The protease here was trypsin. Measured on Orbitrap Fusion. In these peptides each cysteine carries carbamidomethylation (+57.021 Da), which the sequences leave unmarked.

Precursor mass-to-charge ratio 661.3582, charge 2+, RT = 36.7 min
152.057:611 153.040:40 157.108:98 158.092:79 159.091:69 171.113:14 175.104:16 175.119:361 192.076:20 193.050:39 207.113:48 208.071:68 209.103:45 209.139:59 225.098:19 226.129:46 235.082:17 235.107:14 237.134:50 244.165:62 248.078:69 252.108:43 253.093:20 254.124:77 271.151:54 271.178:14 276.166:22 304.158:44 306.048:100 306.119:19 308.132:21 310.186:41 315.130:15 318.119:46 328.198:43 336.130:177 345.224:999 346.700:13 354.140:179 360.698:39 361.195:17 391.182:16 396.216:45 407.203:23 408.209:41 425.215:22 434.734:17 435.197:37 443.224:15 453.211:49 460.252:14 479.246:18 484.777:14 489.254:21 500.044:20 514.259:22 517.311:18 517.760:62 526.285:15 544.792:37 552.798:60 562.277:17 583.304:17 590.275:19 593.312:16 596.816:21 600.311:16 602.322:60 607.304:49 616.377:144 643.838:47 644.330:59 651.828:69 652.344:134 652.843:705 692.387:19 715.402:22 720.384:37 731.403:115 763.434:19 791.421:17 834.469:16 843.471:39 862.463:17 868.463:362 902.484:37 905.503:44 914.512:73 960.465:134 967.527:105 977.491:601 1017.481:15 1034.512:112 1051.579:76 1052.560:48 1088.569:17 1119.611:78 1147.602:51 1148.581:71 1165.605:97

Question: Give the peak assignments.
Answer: 175.119 = y1 +R, 345.224 = y3 +GI, 460.252 = y4 +D, 602.322 = y6 +AA, 715.402 = y7 +L, 843.471 = y8 +Q, 914.512 = y9 +A, 526.285 = y10++ +H, 1165.605 = y11 +N, 583.304 = y11++, 271.151 = b2 +RN, 408.209 = b3 +H, 479.246 = b4 +A, 607.304 = b5 +Q, 720.384 = b6 +L, 360.698 = b6++, 791.421 = b7 +A, 396.216 = b7++, 862.463 = b8 +A, 977.491 = b9 +D, 489.254 = b9++, 1034.512 = b10 +G, 517.760 = b10++, 1147.602 = b11 +I, 157.108 = y1-H2O, 158.092 = y1-NH3, 271.178 = y2-NH3, 328.198 = y3-NH3, 443.224 = y4-NH3, 514.259 = y5-NH3, 1148.581 = y11-NH3, 254.124 = b2-NH3, 391.182 = b3-NH3, 590.275 = b5-NH3, 960.465 = b9-NH3, 1017.481 = b10-NH3, 763.434 = a7, 834.469 = a8, 652.344 = precursor-H2O++, 652.843 = precursor-NH3++, 171.113 = int GI, 209.103 = int HA, 252.108 = int NH, 315.130 = int AADG

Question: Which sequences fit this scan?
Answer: RNHAQLAADGIR
Conf.: 0.99
Likely also present: ESHVHDVQITR (2+, m/z 660.84): 276.166 = y2, 354.140 = b3, 453.211 = b4, 517.311 = y4, 616.377 = y5, 731.403 = y6, 868.463 = y7, 967.527 = y8